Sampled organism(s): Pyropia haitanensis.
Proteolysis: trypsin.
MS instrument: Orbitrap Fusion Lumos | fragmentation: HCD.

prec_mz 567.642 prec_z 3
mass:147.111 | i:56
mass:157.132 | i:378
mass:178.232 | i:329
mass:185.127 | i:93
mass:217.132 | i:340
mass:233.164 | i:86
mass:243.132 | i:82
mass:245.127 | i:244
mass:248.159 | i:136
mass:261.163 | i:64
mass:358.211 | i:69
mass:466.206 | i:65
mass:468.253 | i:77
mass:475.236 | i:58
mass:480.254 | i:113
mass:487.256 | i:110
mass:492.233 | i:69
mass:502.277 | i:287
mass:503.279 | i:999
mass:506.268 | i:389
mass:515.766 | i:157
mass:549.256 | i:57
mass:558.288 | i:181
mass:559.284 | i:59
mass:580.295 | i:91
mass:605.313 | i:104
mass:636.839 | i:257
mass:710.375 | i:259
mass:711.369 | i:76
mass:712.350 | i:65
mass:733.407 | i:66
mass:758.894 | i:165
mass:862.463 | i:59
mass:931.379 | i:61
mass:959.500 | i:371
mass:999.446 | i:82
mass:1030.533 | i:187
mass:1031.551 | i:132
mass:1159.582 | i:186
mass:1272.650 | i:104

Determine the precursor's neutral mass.
Using (m/z − 1.00728) × 3, the mass is 1699.904 Da.

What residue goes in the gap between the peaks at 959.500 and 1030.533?
The spacing comes out at 71.033. That corresponds to alanine (A), residue mass 71.037.

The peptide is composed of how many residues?
Residues: 15.

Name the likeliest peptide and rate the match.
AIPFLEAPEKLDETK, probability 0.99

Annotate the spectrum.
147.11 y1, 157.13 a2, 185.13 b2, 217.13 int. PF-CO, 243.13 int. LE, 245.13 int. PF, 248.16 y2, 358.21 int. IPF, 480.25 y8 2+, 487.26 int. PFLE, 492.23 y4, 506.27 y13 3+, 515.77 y9 2+, 558.29 int. PFLEA, 580.30 y10 2+, 605.31 y5, 636.84 y11 2+, 710.38 y12 2+, 712.35 int. PEKLDE, 733.41 y6, 758.89 y13 2+, 862.46 y7, 959.50 y8, 1030.53 y9, 1159.58 y10, 1272.65 y11